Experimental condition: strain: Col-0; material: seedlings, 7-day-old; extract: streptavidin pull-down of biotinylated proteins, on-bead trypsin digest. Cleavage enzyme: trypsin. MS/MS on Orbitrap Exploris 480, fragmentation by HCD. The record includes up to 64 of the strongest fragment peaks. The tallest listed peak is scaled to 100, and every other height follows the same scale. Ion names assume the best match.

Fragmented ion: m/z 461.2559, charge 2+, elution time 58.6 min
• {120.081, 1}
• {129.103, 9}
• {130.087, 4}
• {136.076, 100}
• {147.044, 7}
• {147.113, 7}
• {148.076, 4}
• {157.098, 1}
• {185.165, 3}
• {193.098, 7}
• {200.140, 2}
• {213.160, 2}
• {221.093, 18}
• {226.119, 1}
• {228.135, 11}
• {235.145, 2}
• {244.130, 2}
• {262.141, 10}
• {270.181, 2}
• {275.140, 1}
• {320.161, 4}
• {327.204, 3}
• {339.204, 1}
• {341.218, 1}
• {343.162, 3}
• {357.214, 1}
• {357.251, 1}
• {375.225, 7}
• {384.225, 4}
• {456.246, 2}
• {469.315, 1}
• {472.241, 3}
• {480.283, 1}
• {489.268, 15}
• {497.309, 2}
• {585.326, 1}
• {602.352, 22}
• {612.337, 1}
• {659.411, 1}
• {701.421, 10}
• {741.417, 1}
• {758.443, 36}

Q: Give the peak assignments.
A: y1-H2O = 129.103 | y1-NH3 = 130.087 | immonium Y = 136.076 | y1 = 147.113 | int. GV = 157.098 | int. VI-CO = 185.165 | a2 = 193.098 | int. IN-CO = 200.140 | int. VI = 213.160 | b2 = 221.093 | int. IN = 228.135 | y2-H2O = 244.130 | y2 = 262.141 | int. GVI = 270.181 | b3 = 320.161 | int. VIN = 327.204 | int. INL = 341.218 | int. NLD = 343.162 | y3-H2O = 357.214 | y3 = 375.225 | int. GVIN = 384.225 | int. INLD = 456.246 | y4-NH3 = 472.241 | y4 = 489.268 | y5-NH3 = 585.326 | y5 = 602.352 | y6 = 701.421 | y7-NH3 = 741.417 | y7 = 758.443

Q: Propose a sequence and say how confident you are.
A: YGVINLDK (prob. 99%)

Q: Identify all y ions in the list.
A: y1, y2, y3, y4, y5, y6 and y7.

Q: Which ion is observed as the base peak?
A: Identity of m/z 136.076: immonium Y - the immonium ion of tyrosine.

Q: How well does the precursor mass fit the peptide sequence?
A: The error is +0.6 ppm relative to the theoretical m/z of 461.2556.